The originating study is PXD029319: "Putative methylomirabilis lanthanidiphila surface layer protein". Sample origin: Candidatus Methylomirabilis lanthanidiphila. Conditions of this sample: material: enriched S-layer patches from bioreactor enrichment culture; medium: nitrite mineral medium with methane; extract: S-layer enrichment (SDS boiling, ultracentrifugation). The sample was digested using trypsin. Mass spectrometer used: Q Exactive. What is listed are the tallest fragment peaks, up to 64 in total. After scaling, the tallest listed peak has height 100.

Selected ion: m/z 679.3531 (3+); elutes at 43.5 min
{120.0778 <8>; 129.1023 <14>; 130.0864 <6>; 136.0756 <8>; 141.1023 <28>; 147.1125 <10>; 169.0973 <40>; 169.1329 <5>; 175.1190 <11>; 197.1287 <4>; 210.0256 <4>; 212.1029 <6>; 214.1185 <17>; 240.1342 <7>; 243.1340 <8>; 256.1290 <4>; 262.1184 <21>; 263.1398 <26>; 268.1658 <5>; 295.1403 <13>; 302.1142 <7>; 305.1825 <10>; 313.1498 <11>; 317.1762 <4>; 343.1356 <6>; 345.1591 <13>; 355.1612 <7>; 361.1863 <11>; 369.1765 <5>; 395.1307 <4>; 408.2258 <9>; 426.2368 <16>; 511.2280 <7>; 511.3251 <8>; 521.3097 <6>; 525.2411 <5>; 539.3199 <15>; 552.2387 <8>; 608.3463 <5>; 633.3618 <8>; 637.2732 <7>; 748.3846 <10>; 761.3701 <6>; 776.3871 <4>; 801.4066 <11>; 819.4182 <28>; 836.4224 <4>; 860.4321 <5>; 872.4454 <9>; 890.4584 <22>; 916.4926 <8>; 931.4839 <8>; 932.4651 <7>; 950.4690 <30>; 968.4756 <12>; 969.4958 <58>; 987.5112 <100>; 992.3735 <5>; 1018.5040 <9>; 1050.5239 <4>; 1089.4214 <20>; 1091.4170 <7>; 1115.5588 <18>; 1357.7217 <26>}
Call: LPNTLS[Dehydrated]GGGGNVPAADNTLGTK - 80%
Annotation:
{120.0778 <8> (n/a); 129.1023 <14> (y1-H2O+); 130.0864 <6> (y1-NH3+); 136.0756 <8> (n/a); 141.1023 <28> (int(PA-CO)); 147.1125 <10> (y1+); 169.0973 <40> (int(PA)); 169.1329 <5> (int(VP-CO)); 175.1190 <11> (n/a); 197.1287 <4> (int(VP)); 210.0256 <4> (n/a); 212.1029 <6> (int(PN)); 214.1185 <17> (int(NV)); 240.1342 <7> (int(LS[Dehydrated]G)); 243.1340 <8> (n/a); 256.1290 <4> (n/a); 262.1184 <21> (n/a); 263.1398 <26> (n/a); 268.1658 <5> (int(VPA)); 295.1403 <13> (int(PNT-H2O)); 302.1142 <7> (n/a); 305.1825 <10> (y3+); 313.1498 <11> (int(PNT)); 317.1762 <4> (y6++); 343.1356 <6> (n/a); 345.1591 <13> (n/a); 355.1612 <7> (int(PAAD)); 361.1863 <11> (n/a); 369.1765 <5> (n/a); 395.1307 <4> (n/a); 408.2258 <9> (b4-H2O+); 426.2368 <16> (b4+); 511.2280 <7> (n/a); 511.3251 <8> (a5+); 521.3097 <6> (b5-H2O+); 525.2411 <5> (n/a); 539.3199 <15> (b5+); 552.2387 <8> (n/a); 608.3463 <5> (b6+); 633.3618 <8> (y6+); 637.2732 <7> (n/a); 748.3846 <10> (y7+); 761.3701 <6> (n/a); 776.3871 <4> (n/a); 801.4066 <11> (y8-H2O+); 819.4182 <28> (y8+); 836.4224 <4> (b10+); 860.4321 <5> (n/a); 872.4454 <9> (y9-H2O+); 890.4584 <22> (y9+); 916.4926 <8> (n/a); 931.4839 <8> (n/a); 932.4651 <7> (b11-H2O+); 950.4690 <30> (b11+); 968.4756 <12> (n/a); 969.4958 <58> (y10-H2O+); 987.5112 <100> (y10+); 992.3735 <5> (n/a); 1018.5040 <9> (n/a); 1050.5239 <4> (n/a); 1089.4214 <20> (n/a); 1091.4170 <7> (n/a); 1115.5588 <18> (n/a); 1357.7217 <26> (n/a)}